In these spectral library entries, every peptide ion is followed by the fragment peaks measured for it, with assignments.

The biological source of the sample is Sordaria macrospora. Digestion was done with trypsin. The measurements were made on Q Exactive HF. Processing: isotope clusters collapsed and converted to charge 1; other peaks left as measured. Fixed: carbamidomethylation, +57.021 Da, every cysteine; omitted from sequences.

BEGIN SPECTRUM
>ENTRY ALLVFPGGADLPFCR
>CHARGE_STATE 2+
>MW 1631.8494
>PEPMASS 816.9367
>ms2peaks
120.081 [0.066] [imm. F]
129.103 [0.058]
136.076 [0.038]
157.134 [0.063] [a2]
173.129 [0.048]
175.120 [0.039] [y1]
185.129 [0.196] [b2]
185.165 [0.055] [internal LV-CO]
201.124 [0.043]
204.135 [0.033]
213.160 [0.055] [internal LV]
231.098 [0.114]
240.135 [0.089]
253.192 [0.059]
258.145 [0.082]
283.104 [0.037]
298.213 [0.427] [b3]
301.114 [0.030] [internal GGAD]
317.220 [0.042]
318.182 [0.054]
332.198 [0.081]
339.204 [0.071]
369.287 [0.063] [a4]
397.282 [0.113] [b4]
398.165 [0.043] [internal PGGAD]
400.261 [0.042]
431.266 [0.059]
445.279 [0.093]
544.347 [0.037] [b5]
579.270 [0.141] [y4]
692.356 [0.313] [y5]
807.384 [0.045] [y6]
935.437 [0.037] [y8]
992.464 [0.126] [y9]
1048.563 [0.055]
1089.517 [1.000] [y10]
1162.611 [0.053]
1236.585 [0.338] [y11]
1275.700 [0.042]
2017.071 [0.053]
END SPECTRUM
Chance of being right: 0.90